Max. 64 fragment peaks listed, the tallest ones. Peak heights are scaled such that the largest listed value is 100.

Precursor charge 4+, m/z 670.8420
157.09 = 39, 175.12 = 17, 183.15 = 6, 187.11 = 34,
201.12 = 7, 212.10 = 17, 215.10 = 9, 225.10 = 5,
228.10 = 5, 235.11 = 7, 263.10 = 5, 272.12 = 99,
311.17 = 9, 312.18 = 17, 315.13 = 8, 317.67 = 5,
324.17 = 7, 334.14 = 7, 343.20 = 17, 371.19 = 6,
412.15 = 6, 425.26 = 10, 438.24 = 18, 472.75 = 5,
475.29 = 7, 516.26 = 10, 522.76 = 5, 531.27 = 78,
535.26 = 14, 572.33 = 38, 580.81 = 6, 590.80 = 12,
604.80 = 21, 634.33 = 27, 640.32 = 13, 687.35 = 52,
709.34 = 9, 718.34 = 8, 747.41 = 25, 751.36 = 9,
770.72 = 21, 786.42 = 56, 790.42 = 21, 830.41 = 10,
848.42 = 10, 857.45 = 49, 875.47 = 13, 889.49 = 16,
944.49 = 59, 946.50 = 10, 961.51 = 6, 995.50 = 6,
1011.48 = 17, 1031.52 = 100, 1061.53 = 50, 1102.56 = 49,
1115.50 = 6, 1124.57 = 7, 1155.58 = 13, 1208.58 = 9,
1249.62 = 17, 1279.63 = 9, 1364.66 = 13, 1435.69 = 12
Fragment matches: 175.12 = y1 +R | 312.18 = y2 +H | 425.26 = y3 +L | 572.33 = y4 +F | 687.35 = y5 +D | 786.42 = y6 +V | 857.45 = y7 +A | 944.49 = y8 +S | 472.75 = y8^2 | 1031.52 = y9 +S | 516.26 = y9^2 | 1102.56 = y10 +A | 1249.62 = y11 +F | 1364.66 = y12 +D | 1435.69 = y13 +A | 718.34 = y13^2 | 1155.58 = y21^2 | 770.72 = y21^3 | 157.09 = b2 +GV | 272.12 = b3 +D | 371.19 = b4 +V | 709.34 = y13-H2O^2 | 830.41 = y15-NH3^2 | 751.36 = b8-NH3 | 343.20 = a4 | 187.11 = VS internal | 212.10 = PN internal | 215.10 = VD internal | 225.10 = SH internal | 235.11 = DF-CO internal | 263.10 = DF internal | 311.17 = VPN internal | 315.13 = QAD internal | 324.17 = VSH internal | 334.14 = ADF internal | 535.26 = PNVSH internal | 634.33 = PNVSHV internal
Best candidate: GVDVPNVSHVIQADFASSAVDFLHR
Confidence: 0.99
Close rivals: none
Mods: none; Calculated mass: 2679.3405 Da; Error: -0.6 ppm; Share of listed intensity explained: 69%; Backbone bonds with an ion: 16 of 24; Observed mass: 2679.339 Da

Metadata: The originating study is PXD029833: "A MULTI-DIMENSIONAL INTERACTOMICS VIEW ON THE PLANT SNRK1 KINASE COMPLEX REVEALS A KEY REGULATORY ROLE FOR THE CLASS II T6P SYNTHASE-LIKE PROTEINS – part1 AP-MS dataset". Species sampled: Arabidopsis thaliana. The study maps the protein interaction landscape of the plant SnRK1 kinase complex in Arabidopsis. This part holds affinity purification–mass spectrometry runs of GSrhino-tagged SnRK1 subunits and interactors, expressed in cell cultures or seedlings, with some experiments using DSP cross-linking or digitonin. Proteolytic enzyme: trypsin.